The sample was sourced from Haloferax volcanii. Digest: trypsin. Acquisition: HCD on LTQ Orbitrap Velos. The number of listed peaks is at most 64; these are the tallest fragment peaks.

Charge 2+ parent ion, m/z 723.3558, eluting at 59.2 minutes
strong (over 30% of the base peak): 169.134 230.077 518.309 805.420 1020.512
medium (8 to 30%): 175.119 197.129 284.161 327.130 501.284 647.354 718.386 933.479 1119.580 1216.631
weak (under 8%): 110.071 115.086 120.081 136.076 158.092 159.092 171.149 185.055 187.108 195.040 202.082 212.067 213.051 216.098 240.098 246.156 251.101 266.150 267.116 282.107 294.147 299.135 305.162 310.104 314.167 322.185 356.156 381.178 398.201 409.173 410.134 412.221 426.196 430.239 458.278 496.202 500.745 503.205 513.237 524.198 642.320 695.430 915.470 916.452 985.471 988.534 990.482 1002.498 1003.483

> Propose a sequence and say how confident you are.
DNPVSQSAEPVFR
P(correct): 99%
Other candidates: n/a

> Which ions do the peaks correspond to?
120.081 is imm(F), 158.092 is y1-NH3, 169.134 is internal PV-CO, 175.119 is y1, 187.108 is internal VS, 197.129 is internal PV, 202.082 is a2, 212.067 is b2-H2O, 213.051 is b2-NH3, 216.098 is internal SQ, 230.077 is b2, 266.150 is internal PVS-H2O, 284.161 is internal PVS, 299.135 is a3, 305.162 is y2-NH3, 310.104 is b3-NH3, 322.185 is y2, 327.130 is b3, 398.201 is a4, 409.173 is b4-NH3, 412.221 is internal PVSQ, 426.196 is b4, 496.202 is b5-NH3, 501.284 is y4-NH3, 518.309 is y4, 647.354 is y5, 718.386 is y6, 805.420 is y7, 915.470 is y8-H2O, 916.452 is y8-NH3, 933.479 is y8, 1002.498 is y9-H2O, 1003.483 is y9-NH3, 1020.512 is y9, 1119.580 is y10, 1216.631 is y11

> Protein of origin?
NADH-quinone oxidoreductase subunit C/D (nuoCD, D4GVF7), residues 104 to 116.

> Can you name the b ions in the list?
b2, b3 and b4.

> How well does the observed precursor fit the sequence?
Calculation gives m/z 723.3546, hence an error of +1.7 ppm.

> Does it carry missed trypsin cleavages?
There are none.